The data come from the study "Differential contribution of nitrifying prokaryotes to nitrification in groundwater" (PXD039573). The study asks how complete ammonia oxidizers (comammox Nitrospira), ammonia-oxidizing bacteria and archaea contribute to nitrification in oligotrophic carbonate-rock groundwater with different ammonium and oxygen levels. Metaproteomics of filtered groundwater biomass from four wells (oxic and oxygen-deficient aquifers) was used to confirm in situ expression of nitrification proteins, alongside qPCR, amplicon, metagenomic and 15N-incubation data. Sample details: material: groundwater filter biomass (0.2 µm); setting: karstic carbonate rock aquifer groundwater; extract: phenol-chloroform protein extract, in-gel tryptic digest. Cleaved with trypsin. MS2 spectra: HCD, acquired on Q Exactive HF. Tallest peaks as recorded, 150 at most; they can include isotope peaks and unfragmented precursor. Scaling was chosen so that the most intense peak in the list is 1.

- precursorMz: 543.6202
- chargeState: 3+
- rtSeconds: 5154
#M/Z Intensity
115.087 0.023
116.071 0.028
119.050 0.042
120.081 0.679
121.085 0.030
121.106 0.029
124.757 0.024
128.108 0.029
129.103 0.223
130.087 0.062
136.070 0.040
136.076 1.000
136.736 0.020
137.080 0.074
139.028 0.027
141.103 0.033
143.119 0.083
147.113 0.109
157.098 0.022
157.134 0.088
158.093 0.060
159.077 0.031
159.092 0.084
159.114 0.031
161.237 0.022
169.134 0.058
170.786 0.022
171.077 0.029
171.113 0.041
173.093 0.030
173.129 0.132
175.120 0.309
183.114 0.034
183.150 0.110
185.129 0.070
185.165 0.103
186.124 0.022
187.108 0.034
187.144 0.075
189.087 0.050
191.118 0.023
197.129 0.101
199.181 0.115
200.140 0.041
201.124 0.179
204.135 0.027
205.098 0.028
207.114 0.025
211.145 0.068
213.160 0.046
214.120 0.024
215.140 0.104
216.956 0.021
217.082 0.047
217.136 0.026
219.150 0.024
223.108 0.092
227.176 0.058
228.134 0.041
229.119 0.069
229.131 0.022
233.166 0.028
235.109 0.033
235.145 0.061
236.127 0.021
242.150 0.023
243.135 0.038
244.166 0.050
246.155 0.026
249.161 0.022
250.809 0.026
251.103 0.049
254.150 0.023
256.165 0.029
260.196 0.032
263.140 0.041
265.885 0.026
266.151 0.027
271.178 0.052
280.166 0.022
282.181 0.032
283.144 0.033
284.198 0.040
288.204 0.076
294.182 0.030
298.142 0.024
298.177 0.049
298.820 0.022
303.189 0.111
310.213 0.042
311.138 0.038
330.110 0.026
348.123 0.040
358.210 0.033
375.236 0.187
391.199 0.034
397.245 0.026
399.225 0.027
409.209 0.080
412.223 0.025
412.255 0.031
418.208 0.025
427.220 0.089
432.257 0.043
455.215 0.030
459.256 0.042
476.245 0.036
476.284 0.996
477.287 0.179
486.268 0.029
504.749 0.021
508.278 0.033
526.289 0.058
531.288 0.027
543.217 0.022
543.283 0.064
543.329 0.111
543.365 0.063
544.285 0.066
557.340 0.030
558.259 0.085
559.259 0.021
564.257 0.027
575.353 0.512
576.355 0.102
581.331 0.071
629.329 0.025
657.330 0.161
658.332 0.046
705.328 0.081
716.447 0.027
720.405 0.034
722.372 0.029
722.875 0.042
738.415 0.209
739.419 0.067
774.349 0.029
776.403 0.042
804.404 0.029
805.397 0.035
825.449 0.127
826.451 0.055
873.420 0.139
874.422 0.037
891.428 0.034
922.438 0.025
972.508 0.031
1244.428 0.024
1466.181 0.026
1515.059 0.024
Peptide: VPLSEMFSYVTSLR
ID confidence: 99%
Modified residues: none
Theoretical neutral mass: 1627.8280 Da
Error: +6.6 ppm
Intensity explained: 64%
Cleavages seen: 12 of 13
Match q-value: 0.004
Order not shown by the fragments: V1-P2
Ion assignments: 120.081 = imm. F | 121.085 = imm. F M+1 | 136.076 = imm. Y | 137.080 = imm. Y M+1 | 158.093 = y1-NH3 | 169.134 = a2 | 171.077 = int(TS-H2O) | 173.129 = int(LS-CO) | 175.120 = y1 | 183.114 = int(LS-H2O) | 183.150 = int(PL-CO) | 189.087 = int(TS) | 197.129 = b2 | 201.124 = int(LS) | 207.114 = int(FS-CO) | 211.145 = int(PL) | 217.082 = int(SE) | 223.108 = int(SY-CO) | 235.109 = int(FS) | 235.145 = int(YV-CO) | 251.103 = int(SY) | 263.140 = int(YV) | 271.178 = y2-NH3 | 280.166 = int(PLS-H2O) | 288.204 = y2 | 298.177 = int(PLS) | 310.213 = b3 | 330.110 = int(SEM-H2O) | 348.123 = int(SEM) | 358.210 = y3-NH3 | 375.236 = y3 | 397.245 = b4 | 427.220 = int(PLSE) | 459.256 = y4-NH3 | 476.284 = y4 | 477.287 = y4 M+1 | 508.278 = b5-H2O | 526.289 = b5 | 557.340 = y5-H2O | 558.259 = int(PLSEM) | 559.259 = int(PLSEM) M+1 | 575.353 = y5 | 576.355 = y5 M+1 | 657.330 = b6 | 658.332 = b6 M+1 | 705.328 = int(PLSEMF) | 720.405 = y6-H2O | 738.415 = y6 | 739.419 = y6 M+1 | 776.403 = a7 | 804.404 = b7 | 825.449 = y7 | 826.451 = y7 M+1 | 873.420 = b8-H2O | 874.422 = b8-H2O M+1 | 891.428 = b8